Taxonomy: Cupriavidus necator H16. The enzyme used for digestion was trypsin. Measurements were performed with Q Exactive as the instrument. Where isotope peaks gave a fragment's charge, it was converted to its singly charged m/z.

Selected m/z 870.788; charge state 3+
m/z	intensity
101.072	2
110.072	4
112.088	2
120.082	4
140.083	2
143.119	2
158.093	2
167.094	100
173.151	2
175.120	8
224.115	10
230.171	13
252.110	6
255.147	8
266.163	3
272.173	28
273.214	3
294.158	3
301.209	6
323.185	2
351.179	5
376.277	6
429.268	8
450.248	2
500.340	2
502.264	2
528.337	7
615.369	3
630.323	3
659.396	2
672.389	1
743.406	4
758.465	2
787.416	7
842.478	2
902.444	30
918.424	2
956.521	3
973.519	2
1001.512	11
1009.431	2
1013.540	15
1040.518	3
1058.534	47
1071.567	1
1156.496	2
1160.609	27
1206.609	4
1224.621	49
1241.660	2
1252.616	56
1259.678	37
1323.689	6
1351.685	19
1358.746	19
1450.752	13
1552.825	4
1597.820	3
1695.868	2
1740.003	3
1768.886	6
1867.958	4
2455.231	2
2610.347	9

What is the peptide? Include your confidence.
[TMT6plex]-AQVSGDDVGH[Carbamidomethyl]VVFGNVIQTEPR
Confidence: 0.90

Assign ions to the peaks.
[(175.120, "y1"), (272.173, "y2"), (502.264, "y4"), (630.323, "y5"), (743.406, "y6"), (842.478, "y7"), (956.521, "y8"), (1013.540, "y9"), (1160.609, "y10"), (1259.678, "y11"), (1358.746, "y12"), (1552.825, "y13"), (301.209, "b1"), (429.268, "b2"), (528.337, "b3"), (615.369, "b4"), (672.389, "b5"), (787.416, "b6"), (902.444, "b7"), (1001.512, "b8"), (1058.534, "b9"), (1252.616, "b10"), (1351.685, "b11"), (1450.752, "b12"), (1597.820, "b13"), (1768.886, "b15"), (1867.958, "b16"), (158.093, "y1-NH3"), (255.147, "y2-NH3"), (1241.660, "y11-H2O"), (1040.518, "b9-H2O"), (273.214, "a1"), (500.340, "a3"), (973.519, "a8"), (1224.621, "a10"), (1323.689, "a11"), (2610.347, "precursor"), (224.115, "internal GH[Carbamidomethyl]-CO"), (252.110, "internal GH[Carbamidomethyl]"), (266.163, "internal H[Carbamidomethyl]V-CO"), (294.158, "internal H[Carbamidomethyl]V"), (351.179, "internal VGH[Carbamidomethyl]"), (450.248, "internal VGH[Carbamidomethyl]V"), (101.072, "immonium Q"), (110.072, "immonium H"), (112.088, "immonium R-NH3"), (120.082, "immonium F"), (230.171, "tag ion")]

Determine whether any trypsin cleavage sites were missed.
Missed cleavages: none.

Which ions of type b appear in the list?
b1, b2, b3, b4, b5, b6, b7, b8, b9, b10, b11, b12, b13, b15 and b16.